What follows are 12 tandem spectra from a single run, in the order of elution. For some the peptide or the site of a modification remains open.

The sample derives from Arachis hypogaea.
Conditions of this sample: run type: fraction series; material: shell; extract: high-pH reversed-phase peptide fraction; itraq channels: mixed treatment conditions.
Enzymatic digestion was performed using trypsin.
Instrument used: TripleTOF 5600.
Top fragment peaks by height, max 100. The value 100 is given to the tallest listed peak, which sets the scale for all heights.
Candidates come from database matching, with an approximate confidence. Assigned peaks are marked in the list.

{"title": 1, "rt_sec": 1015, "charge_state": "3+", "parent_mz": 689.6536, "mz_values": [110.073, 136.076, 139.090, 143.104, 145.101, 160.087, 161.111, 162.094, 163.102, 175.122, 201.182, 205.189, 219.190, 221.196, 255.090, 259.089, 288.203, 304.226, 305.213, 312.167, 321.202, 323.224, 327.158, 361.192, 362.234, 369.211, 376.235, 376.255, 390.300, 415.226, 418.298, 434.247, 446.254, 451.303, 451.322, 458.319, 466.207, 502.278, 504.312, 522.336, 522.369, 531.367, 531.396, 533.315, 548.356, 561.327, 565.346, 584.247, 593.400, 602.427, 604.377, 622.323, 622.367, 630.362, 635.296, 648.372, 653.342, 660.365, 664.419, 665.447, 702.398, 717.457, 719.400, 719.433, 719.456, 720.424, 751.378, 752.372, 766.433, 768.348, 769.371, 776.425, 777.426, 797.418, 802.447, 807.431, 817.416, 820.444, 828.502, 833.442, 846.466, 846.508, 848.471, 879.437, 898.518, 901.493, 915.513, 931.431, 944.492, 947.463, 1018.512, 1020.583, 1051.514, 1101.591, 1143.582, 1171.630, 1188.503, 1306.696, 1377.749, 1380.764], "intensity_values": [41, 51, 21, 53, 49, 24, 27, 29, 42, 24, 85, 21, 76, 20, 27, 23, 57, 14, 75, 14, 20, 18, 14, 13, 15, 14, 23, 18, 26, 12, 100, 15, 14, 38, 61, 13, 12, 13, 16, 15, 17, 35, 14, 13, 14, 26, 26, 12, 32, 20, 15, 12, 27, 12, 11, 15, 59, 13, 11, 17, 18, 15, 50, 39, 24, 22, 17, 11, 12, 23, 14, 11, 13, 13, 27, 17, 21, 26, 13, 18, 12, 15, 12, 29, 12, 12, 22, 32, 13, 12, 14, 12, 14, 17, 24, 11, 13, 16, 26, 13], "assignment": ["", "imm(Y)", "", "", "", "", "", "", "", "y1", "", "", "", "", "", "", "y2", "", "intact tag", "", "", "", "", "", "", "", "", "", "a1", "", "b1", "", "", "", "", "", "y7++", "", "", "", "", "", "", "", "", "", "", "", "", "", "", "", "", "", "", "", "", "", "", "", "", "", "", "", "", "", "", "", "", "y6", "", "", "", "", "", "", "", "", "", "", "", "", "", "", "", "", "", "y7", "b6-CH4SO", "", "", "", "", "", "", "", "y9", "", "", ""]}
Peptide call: [iTRAQ8plex]-IM[Oxidation]GEQEQYDSYDIR
Estimated probability: 90%

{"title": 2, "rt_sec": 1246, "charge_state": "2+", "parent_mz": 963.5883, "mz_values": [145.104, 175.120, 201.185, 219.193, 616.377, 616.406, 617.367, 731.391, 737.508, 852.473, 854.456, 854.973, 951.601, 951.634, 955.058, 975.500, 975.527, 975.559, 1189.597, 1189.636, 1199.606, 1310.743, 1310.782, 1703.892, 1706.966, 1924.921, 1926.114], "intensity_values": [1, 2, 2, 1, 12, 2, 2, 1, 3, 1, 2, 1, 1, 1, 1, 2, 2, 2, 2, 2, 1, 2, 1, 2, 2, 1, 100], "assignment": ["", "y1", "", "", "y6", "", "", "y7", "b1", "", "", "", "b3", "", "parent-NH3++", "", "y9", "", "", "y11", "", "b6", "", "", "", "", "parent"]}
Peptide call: [iTRAQ8plex]-K[iTRAQ8plex]VDMLDGVSVVR
Estimated probability: 90%

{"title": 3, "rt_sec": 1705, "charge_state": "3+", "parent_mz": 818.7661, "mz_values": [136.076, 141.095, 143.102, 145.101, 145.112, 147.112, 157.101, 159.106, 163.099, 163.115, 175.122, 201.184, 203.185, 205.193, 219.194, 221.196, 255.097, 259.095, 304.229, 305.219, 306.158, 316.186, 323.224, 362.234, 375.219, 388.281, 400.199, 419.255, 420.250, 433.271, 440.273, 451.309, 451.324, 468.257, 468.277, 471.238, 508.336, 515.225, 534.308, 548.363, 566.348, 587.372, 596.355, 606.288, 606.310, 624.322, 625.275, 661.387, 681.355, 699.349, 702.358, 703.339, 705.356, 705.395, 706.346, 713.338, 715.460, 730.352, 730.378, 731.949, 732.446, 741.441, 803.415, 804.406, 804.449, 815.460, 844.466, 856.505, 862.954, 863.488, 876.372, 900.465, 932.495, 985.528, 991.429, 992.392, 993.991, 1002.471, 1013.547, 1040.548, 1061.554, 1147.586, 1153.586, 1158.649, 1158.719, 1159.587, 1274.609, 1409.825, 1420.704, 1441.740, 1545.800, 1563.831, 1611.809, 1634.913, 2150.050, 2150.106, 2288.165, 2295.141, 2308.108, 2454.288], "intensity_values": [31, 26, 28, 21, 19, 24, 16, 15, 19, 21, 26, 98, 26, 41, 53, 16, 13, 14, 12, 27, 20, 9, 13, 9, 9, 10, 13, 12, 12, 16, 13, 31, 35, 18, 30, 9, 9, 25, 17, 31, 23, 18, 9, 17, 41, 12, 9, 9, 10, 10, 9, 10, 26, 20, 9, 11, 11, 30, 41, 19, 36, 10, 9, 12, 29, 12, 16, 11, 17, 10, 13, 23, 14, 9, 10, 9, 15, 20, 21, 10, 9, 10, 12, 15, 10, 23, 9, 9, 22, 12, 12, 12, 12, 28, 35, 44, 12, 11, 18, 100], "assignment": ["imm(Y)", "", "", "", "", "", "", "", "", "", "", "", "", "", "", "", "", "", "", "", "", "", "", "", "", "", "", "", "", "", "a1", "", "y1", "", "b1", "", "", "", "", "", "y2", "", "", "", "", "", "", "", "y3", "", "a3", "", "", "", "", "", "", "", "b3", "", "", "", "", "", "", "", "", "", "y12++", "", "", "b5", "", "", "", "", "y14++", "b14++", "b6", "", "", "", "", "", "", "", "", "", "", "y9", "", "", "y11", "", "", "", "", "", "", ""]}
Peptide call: [iTRAQ8plex]-YFDLGLPYRDQTDDK[iTRAQ8plex]
Estimated probability: 99%

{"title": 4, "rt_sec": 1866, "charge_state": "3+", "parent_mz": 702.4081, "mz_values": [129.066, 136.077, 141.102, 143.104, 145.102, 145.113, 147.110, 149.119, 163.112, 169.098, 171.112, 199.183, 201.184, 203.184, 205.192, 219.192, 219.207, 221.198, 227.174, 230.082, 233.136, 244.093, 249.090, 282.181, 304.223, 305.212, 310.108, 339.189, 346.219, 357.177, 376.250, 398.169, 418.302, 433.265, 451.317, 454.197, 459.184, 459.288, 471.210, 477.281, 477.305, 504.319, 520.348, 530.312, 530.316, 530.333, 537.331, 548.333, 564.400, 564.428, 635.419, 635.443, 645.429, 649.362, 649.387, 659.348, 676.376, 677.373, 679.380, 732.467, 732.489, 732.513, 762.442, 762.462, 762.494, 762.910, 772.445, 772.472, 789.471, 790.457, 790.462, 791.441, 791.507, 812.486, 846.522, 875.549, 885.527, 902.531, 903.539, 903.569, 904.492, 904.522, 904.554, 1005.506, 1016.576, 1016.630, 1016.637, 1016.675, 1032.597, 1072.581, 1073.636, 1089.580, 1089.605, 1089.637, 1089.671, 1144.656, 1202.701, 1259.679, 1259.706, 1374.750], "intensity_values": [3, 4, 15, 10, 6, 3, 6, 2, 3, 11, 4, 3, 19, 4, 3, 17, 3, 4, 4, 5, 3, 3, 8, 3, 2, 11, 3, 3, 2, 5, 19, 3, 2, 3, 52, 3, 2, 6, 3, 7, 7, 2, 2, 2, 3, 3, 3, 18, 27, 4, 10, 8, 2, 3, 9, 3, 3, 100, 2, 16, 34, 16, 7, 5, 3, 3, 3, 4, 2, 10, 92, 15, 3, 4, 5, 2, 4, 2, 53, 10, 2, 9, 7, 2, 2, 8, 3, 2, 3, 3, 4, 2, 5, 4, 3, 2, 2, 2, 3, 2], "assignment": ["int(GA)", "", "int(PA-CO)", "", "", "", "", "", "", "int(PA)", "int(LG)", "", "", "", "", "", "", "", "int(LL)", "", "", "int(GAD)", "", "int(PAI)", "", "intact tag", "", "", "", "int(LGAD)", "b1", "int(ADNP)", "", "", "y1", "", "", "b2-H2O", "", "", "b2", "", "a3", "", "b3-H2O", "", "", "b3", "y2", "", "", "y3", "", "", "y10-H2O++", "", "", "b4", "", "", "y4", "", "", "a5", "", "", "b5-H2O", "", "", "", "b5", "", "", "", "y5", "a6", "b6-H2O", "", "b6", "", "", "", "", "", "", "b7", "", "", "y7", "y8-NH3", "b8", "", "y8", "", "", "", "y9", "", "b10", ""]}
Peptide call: [iTRAQ8plex]-ATAELLLGADNPAIK[iTRAQ8plex]
Estimated probability: 99%

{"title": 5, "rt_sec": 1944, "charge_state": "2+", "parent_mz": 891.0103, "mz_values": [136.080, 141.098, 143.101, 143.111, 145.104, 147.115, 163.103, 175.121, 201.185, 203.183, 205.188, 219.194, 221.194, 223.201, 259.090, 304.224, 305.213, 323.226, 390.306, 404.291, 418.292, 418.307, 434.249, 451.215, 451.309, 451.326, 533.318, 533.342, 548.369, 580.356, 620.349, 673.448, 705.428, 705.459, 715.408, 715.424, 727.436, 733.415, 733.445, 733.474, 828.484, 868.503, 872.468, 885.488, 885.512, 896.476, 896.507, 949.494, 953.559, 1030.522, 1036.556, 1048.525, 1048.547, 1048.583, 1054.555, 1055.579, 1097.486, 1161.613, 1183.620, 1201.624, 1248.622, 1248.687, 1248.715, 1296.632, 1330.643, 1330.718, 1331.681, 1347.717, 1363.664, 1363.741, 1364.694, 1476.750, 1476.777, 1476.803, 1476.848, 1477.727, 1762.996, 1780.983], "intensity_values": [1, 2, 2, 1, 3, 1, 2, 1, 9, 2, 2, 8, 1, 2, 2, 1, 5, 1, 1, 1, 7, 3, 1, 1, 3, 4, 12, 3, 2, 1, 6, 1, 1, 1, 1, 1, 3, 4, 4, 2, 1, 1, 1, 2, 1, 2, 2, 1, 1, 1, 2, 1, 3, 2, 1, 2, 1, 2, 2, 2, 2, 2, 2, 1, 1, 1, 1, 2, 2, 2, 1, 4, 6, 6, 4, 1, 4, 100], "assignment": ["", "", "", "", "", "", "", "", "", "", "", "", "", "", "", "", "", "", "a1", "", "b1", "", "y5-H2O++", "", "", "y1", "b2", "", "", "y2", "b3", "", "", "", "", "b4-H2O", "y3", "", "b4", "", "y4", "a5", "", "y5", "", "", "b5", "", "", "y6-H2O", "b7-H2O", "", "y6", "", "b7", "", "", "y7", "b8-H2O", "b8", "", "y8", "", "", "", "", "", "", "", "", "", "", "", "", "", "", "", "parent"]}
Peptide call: [iTRAQ8plex]-LDSIYGTFEK[iTRAQ8plex]
Estimated probability: 99%

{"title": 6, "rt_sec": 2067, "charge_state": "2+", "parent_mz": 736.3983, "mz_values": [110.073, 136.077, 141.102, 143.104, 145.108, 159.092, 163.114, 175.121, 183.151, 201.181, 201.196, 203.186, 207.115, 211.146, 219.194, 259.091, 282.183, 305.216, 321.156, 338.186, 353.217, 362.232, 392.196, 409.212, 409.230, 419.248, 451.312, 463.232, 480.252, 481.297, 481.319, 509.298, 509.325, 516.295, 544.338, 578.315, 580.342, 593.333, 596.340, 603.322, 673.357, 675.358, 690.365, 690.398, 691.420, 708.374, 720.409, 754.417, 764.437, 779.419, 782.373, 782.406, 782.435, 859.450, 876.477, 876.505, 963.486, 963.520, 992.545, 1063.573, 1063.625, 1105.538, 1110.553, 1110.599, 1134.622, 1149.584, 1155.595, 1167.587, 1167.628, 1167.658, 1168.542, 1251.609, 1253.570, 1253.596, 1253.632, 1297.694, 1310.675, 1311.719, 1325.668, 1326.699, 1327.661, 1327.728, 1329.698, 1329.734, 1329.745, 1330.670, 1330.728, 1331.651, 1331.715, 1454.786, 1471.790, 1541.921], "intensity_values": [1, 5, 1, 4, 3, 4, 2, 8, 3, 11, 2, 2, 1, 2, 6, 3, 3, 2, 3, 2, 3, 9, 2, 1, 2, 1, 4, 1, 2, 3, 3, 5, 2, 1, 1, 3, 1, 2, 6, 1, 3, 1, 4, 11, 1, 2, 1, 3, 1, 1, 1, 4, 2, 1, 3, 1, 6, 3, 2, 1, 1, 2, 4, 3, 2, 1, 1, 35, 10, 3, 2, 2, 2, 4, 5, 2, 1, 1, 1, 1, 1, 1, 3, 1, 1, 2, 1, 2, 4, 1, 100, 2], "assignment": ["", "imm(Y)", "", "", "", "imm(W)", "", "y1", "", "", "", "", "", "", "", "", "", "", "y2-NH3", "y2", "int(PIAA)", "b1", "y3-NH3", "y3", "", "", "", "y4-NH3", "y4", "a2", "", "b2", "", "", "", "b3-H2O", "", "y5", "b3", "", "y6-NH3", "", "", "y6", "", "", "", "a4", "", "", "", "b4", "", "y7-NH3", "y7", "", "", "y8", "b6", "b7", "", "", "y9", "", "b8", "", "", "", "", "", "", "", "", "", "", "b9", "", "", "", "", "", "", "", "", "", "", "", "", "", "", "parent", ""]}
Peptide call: [iTRAQ8plex]-GFSWPIAAYR
Estimated probability: 99%

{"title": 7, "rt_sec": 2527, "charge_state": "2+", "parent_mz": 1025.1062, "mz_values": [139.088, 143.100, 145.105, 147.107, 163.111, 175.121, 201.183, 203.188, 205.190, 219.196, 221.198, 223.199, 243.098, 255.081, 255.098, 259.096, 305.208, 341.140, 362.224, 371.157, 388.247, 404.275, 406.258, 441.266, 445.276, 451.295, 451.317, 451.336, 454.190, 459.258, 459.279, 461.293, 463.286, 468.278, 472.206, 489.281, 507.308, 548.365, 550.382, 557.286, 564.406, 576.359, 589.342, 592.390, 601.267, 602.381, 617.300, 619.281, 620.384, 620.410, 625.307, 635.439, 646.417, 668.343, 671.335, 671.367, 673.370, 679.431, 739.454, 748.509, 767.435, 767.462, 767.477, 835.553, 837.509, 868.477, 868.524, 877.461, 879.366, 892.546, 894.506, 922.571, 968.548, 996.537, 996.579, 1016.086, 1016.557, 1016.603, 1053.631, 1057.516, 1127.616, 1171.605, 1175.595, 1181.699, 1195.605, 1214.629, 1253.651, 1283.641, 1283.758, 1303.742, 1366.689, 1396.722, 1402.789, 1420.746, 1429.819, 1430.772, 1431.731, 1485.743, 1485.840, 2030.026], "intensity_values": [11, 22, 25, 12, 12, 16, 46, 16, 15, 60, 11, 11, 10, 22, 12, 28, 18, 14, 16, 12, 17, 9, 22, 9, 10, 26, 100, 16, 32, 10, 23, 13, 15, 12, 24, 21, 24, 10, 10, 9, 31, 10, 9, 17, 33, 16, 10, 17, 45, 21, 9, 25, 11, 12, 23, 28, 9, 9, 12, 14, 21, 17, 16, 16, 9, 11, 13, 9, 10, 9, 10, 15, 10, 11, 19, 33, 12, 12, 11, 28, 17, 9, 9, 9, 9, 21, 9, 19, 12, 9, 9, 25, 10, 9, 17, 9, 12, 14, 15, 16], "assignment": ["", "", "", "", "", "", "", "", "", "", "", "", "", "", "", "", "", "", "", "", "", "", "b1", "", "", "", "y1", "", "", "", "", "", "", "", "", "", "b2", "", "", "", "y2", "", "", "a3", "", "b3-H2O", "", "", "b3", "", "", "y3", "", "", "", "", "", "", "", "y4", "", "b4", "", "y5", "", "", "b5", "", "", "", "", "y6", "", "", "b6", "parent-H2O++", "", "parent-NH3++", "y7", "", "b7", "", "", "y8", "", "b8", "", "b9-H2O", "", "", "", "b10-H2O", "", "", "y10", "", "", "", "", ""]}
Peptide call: [iTRAQ8plex]-TTIFTQMSSLAIK[iTRAQ8plex]
Estimated probability: 99%

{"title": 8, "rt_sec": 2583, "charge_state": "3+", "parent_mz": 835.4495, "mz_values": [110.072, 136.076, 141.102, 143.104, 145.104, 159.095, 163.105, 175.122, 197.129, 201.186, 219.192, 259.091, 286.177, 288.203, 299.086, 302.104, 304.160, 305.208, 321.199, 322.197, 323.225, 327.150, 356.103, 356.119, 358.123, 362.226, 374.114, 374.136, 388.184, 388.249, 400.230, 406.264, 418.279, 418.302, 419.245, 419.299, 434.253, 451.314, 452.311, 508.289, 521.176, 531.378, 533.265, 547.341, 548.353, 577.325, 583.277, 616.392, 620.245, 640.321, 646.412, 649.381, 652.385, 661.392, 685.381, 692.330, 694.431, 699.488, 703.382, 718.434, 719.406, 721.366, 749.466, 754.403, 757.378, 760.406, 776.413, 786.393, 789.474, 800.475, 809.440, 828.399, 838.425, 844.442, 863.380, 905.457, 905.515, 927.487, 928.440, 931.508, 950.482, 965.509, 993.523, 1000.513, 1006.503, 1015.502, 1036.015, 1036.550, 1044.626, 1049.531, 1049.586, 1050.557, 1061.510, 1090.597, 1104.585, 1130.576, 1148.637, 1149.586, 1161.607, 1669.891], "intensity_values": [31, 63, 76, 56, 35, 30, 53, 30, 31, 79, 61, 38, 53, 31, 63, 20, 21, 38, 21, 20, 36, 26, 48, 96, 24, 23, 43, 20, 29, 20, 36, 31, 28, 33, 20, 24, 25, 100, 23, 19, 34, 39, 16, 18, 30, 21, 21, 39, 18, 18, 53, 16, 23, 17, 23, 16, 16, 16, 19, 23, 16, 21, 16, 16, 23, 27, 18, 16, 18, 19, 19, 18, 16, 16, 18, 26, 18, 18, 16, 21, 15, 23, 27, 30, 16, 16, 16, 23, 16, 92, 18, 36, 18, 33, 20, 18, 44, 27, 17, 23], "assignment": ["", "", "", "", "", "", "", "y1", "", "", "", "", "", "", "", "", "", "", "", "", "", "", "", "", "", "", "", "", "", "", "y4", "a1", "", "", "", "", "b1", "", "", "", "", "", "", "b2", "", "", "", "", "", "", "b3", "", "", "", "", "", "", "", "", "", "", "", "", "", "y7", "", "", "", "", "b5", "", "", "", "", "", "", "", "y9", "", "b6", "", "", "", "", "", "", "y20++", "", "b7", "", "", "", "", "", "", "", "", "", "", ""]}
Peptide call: [iTRAQ8plex]-EIVPGMIVTGM[Oxidation]EVAEIDGAPR
Estimated probability: 75%
Alternative assignments: [iTRAQ8plex]-EIVPGM[Oxidation]IVTGMEVAEIDGAPR (10%)
Same sequence; the site is what is uncertain.

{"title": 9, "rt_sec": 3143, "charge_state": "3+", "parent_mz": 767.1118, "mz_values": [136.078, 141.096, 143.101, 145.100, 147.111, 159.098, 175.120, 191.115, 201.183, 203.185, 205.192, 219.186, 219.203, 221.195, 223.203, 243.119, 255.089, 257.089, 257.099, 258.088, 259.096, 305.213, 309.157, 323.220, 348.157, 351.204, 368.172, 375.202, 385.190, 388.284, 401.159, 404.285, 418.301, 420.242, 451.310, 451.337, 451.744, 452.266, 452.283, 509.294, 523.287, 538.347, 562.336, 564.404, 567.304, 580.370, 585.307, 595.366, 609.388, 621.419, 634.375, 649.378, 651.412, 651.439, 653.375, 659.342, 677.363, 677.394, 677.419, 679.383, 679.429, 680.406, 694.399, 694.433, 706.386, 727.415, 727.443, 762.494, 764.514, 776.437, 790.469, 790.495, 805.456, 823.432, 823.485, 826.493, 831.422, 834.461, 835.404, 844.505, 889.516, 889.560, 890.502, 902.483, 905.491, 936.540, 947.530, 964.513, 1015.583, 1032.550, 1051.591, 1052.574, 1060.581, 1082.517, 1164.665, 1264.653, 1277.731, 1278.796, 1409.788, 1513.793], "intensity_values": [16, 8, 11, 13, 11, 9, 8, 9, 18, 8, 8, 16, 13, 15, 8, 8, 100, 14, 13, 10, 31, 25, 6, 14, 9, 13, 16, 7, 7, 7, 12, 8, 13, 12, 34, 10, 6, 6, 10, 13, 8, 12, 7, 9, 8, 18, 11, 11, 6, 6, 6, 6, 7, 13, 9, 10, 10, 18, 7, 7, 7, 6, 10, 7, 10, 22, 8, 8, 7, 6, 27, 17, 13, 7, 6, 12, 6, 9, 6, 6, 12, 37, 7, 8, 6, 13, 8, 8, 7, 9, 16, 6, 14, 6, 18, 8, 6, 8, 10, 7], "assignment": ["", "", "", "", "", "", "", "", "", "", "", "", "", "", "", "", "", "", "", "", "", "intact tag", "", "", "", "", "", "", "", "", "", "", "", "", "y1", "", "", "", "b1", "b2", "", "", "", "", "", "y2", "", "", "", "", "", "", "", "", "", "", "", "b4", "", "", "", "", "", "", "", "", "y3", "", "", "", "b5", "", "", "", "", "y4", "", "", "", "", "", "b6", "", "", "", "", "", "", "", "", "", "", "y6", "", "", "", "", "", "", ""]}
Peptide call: [iTRAQ8plex]-FGPALVPGPVSFVFEK[iTRAQ8plex]
Estimated probability: 99%

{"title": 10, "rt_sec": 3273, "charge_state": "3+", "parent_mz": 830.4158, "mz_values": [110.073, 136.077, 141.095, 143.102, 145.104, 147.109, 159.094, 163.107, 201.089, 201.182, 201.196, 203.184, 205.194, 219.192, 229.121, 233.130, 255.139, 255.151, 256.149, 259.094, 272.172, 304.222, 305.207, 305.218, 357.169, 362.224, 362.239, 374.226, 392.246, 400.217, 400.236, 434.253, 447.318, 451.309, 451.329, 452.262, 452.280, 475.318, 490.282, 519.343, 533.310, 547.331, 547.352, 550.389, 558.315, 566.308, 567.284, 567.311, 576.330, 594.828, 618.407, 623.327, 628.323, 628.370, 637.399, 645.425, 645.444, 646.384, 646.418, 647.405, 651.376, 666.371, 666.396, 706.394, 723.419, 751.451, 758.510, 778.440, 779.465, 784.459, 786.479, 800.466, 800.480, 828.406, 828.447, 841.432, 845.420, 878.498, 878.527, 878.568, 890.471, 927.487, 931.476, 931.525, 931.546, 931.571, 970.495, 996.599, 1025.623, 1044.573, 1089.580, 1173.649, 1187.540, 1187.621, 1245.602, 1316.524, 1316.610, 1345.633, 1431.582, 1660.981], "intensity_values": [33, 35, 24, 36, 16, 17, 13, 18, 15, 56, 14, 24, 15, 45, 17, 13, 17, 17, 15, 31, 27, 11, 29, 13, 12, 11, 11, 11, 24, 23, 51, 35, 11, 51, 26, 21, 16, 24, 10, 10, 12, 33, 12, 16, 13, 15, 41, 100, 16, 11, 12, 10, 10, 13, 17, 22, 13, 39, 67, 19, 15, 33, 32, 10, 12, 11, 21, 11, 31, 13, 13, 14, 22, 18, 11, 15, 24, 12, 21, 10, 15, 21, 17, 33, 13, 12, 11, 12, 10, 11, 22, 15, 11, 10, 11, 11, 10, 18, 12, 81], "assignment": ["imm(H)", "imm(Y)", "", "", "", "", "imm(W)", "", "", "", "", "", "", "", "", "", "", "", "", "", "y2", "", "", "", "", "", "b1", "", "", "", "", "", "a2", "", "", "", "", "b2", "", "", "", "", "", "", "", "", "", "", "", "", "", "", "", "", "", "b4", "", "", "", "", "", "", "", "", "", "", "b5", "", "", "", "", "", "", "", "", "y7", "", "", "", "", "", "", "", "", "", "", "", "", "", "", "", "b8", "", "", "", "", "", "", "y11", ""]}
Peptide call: [iTRAQ8plex]-GLIGIYHDWC[Carbamidomethyl]EAFSTYPR
Estimated probability: 90%

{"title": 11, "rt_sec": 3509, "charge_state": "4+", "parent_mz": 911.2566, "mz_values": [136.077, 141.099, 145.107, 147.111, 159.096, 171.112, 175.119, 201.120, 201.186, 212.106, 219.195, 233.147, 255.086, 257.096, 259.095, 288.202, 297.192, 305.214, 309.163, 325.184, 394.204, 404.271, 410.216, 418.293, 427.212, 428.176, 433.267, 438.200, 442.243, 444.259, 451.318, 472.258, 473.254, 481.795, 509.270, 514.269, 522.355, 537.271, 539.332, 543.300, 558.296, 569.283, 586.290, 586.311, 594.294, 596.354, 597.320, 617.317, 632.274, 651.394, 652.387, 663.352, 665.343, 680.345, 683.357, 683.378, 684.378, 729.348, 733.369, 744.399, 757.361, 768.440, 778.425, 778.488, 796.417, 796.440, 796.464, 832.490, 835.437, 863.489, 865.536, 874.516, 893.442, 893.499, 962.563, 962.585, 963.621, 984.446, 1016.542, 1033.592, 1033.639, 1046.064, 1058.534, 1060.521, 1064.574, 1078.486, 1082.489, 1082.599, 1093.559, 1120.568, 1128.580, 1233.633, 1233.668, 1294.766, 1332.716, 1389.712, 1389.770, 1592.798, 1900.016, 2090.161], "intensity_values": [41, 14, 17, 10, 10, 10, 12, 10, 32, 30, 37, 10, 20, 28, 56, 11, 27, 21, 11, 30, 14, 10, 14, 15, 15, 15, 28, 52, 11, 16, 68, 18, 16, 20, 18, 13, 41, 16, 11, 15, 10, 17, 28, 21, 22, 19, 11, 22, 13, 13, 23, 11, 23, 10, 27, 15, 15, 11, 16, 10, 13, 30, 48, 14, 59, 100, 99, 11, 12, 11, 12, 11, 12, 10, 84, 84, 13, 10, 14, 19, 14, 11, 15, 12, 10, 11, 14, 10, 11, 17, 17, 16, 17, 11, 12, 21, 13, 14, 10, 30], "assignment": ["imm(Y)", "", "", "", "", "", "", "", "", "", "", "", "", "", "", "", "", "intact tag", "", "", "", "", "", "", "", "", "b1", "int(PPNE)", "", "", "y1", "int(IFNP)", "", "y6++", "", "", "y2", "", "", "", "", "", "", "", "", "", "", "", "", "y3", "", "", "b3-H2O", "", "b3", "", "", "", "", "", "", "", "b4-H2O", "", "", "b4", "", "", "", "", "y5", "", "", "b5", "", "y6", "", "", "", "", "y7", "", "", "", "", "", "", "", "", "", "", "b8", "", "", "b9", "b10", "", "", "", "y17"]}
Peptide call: [iTRAQ8plex]-QYSLPPNEVGYPGGIFNPLNFAPTLEAK[iTRAQ8plex]
Estimated probability: 99%

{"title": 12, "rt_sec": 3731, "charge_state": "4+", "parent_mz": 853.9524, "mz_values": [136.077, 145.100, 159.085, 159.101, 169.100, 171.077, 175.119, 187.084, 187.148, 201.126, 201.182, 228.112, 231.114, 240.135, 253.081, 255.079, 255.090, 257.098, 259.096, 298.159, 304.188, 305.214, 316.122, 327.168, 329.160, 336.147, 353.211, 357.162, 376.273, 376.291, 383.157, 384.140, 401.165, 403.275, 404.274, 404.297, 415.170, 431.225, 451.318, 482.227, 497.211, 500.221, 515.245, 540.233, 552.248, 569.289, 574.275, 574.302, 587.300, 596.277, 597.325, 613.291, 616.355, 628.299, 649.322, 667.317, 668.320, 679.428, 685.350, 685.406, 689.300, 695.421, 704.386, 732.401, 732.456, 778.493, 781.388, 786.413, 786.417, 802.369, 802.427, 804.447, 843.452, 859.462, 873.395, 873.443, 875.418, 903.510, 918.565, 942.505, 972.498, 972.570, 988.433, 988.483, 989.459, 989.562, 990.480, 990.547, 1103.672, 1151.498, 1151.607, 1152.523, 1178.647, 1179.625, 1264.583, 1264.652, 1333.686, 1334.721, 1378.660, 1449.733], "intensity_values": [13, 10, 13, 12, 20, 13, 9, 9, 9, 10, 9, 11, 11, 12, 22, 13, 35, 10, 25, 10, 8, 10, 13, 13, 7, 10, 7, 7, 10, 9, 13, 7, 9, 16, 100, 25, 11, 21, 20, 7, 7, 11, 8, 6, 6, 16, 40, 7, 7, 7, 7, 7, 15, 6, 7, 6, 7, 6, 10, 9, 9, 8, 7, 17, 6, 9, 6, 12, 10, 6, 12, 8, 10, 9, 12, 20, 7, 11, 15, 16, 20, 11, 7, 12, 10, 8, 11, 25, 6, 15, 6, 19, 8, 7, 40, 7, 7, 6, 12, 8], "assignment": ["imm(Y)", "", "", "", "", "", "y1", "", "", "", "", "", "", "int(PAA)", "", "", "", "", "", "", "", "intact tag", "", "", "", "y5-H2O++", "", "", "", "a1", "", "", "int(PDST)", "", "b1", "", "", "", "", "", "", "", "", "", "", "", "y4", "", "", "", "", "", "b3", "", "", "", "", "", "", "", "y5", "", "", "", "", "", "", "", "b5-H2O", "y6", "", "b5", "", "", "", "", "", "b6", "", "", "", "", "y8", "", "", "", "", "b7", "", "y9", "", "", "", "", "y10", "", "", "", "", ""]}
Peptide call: [iTRAQ8plex]-VPDSTVSIFTIGSTSPAALLYDALDHFDR
Estimated probability: 90%